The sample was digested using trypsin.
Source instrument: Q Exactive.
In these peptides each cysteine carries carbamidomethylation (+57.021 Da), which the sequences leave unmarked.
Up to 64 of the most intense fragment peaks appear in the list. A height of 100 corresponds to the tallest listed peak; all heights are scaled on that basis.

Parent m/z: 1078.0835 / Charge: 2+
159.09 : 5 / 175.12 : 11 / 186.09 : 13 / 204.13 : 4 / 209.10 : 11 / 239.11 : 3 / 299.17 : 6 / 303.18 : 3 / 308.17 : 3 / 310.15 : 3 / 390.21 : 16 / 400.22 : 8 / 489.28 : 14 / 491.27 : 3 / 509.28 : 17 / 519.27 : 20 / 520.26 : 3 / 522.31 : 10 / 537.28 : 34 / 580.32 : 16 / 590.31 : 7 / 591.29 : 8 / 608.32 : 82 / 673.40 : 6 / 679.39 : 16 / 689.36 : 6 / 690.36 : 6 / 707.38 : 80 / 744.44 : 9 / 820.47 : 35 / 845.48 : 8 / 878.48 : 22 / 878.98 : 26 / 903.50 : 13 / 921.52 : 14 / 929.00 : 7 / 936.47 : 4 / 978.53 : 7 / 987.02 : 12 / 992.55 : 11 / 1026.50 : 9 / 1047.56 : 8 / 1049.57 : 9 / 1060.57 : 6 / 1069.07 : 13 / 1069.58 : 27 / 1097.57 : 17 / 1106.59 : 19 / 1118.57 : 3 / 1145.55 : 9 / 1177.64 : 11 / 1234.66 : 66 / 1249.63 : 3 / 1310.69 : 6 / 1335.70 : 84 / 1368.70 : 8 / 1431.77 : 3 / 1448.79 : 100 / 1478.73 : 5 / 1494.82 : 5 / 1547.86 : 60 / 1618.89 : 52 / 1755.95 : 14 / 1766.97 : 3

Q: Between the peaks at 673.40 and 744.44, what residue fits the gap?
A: The spacing comes out at 71.04. That corresponds to alanine (A), residue mass 71.04.

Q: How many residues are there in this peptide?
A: It has 22 residues.

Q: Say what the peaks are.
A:
mz,ion
175.12,y1
303.18,y3
673.40,y7
744.44,y8
845.48,y9
992.55,y10
1106.59,y11
1177.64,y12
1234.66,y13
1335.70,y14
1448.79,y15
1547.86,y16
1618.89,y17
1755.95,y18
878.48,y18^2+
929.00,y19^2+
186.09,b2
299.17,b3
400.22,b4
537.28,b5
608.32,b6
707.38,b7
820.47,b8
921.52,b9
978.53,b10
1049.57,b11
1310.69,b13
1431.77,y15-NH3
519.27,b5-H2O
590.31,b6-H2O
591.29,b6-NH3
903.50,b9-H2O
509.28,a5
580.32,a6
679.39,a7
1069.07,precursor-H2O^2+
1069.58,precursor-NH3^2+
209.10,internal HA
239.11,internal TH
308.17,internal HAV
310.15,internal THA
878.98,y18^2+ M+1

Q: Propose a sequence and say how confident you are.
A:
1. ANLTHAVLTGANFTAAVVTGAR: 99%

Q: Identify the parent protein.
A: Pentapeptide repeat-containing protein (F7D13_08130, A0ABX6EH96, Methylocystis rosea), residues 181 to 202.

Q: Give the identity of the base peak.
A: The signal at m/z 1448.79 corresponds to y15, namely the last 15 residues (LTGANFTAAVVTGAR), charge 1+.

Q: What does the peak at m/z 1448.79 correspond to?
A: m/z 1448.79 is due to y15, that is, the last 15 residues (LTGANFTAAVVTGAR), charge 1+.